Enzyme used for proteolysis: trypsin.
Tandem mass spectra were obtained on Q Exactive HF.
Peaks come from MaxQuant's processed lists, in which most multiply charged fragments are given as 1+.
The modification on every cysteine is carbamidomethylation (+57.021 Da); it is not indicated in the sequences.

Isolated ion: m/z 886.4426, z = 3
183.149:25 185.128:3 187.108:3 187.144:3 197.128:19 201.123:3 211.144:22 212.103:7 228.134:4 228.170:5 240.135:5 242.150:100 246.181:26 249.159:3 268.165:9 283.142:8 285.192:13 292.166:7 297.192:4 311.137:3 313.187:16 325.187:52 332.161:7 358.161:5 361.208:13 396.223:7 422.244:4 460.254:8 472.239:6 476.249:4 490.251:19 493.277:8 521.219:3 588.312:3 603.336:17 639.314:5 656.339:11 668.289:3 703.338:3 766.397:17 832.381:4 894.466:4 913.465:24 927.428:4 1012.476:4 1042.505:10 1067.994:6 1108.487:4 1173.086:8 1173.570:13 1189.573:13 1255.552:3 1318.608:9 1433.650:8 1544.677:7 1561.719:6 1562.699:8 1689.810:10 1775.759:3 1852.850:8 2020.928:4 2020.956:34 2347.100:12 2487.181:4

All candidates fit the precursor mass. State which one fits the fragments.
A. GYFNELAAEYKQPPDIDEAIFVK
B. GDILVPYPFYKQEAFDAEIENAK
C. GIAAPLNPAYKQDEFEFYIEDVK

The answer is GIAAPLNPAYKQDEFEFYIEDVK, option C. The b and y ions that match come to 2 for A, 1 for B and 19 for C.

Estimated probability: 0.99
Peak annotations:
m/z 242.15: b3
m/z 325.19: internal PLN
m/z 2020.96: y16
m/z 246.18: y2
m/z 183.15: internal PL-CO
m/z 913.47: y7
m/z 211.14: internal PL
m/z 490.25: y4
m/z 766.40: y6
m/z 603.34: y5
m/z 313.19: b4
m/z 285.19: a4
m/z 361.21: y3
m/z 1189.57: y9
m/z 656.34: internal PLNPAY
m/z 1689.81: y13
m/z 1042.51: y8
m/z 1318.61: y10
m/z 1852.85: y14
m/z 460.25: internal PAYK
m/z 1433.65: y11
m/z 283.14: internal NPA
m/z 1173.09: y19^2
m/z 493.28: internal PLNPA
m/z 212.10: internal NP
m/z 292.17: internal YK
m/z 332.16: internal PAY
m/z 1544.68: y12-NH3
m/z 396.22: internal APLN
m/z 1561.72: y12
m/z 1067.99: y17^2
m/z 472.24: y4-H2O
m/z 358.16: internal IED
m/z 228.17: y2-H2O
m/z 240.14: internal AAP
m/z 228.13: internal LN
m/z 2487.18: y21
m/z 703.34: internal PAYKQD
m/z 311.14: internal FY
m/z 588.31: internal PAYKQ
m/z 185.13: internal IA